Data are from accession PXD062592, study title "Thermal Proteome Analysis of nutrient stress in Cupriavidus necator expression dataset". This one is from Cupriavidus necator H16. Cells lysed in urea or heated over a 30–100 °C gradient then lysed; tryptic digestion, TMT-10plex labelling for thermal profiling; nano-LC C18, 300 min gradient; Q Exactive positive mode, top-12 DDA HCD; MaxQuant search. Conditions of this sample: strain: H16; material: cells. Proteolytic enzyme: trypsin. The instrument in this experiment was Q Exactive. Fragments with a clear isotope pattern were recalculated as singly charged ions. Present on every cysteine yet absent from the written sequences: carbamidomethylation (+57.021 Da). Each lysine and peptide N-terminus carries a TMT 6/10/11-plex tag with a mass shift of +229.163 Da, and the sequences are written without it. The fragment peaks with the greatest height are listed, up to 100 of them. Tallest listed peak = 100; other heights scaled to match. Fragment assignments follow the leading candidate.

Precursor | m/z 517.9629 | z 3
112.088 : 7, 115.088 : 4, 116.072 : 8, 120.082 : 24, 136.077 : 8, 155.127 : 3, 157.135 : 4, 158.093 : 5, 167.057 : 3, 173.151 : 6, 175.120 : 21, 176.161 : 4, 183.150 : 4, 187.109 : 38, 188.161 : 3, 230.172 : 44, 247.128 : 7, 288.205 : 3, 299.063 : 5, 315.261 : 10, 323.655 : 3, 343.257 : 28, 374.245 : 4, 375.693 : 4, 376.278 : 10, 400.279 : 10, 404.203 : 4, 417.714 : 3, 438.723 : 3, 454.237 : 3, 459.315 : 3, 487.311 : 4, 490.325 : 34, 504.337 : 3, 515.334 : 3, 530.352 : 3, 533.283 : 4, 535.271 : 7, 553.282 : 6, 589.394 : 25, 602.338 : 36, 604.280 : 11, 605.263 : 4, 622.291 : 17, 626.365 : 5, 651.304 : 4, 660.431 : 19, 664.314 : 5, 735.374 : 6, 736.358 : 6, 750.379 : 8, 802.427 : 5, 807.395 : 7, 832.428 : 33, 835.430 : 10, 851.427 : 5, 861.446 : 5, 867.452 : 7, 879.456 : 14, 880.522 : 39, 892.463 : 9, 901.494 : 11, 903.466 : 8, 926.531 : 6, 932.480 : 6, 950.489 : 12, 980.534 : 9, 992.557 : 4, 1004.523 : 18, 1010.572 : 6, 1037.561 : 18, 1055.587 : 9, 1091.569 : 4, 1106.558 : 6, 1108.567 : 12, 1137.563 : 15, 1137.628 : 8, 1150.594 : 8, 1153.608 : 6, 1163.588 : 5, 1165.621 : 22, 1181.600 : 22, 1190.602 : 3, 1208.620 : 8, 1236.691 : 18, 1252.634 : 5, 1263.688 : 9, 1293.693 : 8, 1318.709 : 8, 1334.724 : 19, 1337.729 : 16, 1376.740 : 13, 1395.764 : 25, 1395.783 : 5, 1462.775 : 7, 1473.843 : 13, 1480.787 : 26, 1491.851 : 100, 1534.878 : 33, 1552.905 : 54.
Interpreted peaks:
112.09 Imm-R-NH3
120.08 Imm-F
158.09 y1-NH3+
175.12 y1+
230.17 whole tag
288.21 y2+
315.26 a1+
343.26 b1+
490.33 b2+
515.33 y4+
589.39 b3+
660.43 b4+
664.31 y5-H2O+
892.46 y7+
1037.56 b7+
1137.63 a8+
1165.62 b8+
Assignment: IFVAPIEQVIR with a calcium ion in place of two protons (+37.947 Da); the site is not settled
Certainty: 0.90
Species: Cupriavidus necator; Neutral mass: 1550.867 Da